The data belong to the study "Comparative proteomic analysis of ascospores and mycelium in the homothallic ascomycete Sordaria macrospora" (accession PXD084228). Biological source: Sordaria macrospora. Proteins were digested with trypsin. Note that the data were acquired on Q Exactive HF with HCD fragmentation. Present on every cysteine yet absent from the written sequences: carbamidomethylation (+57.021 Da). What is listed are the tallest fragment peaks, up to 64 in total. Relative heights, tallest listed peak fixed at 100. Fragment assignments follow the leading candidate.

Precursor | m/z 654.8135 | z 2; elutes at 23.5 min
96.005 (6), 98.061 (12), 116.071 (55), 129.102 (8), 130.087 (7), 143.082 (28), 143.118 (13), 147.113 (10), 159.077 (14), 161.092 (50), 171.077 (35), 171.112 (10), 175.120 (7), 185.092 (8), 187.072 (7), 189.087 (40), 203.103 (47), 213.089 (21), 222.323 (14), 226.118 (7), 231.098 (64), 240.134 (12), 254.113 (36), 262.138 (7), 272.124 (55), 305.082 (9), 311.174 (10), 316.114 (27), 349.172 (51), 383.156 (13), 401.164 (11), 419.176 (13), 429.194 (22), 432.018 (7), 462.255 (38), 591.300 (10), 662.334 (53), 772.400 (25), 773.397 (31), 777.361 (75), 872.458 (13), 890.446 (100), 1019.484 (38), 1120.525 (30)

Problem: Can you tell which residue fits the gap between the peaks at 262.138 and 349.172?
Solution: For a gap of 87.034, the match is serine (S), with residue mass 87.032.

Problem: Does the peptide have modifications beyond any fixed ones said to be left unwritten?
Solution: No reportable modification.

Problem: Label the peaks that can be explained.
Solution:
ion	m/z
y1 +K	147.113
y2 +D	262.138
y3 +S	349.172
y4 +L	462.255
y5 +E	591.300
y6 +A	662.334
y7 +D	777.361
y8 +I	890.446
y9 +E	1019.484
y10 +T	1120.525
b2 +ST	189.087
b4 +TE	419.176
y1-H2O	129.102
y1-NH3	130.087
b2-H2O	171.077
b3-H2O	272.124
b4-H2O	401.164
a2	161.092
int(DA-CO)	159.077
int(TT-H2O)	185.092
int(DA)	187.072
int(TT)	203.103
int(TE-H2O)	213.089
int(TE)	231.098
int(DAE)	316.114
int(EIDA)	429.194

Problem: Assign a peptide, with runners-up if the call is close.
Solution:
1. STTEIDAELSDK (99%)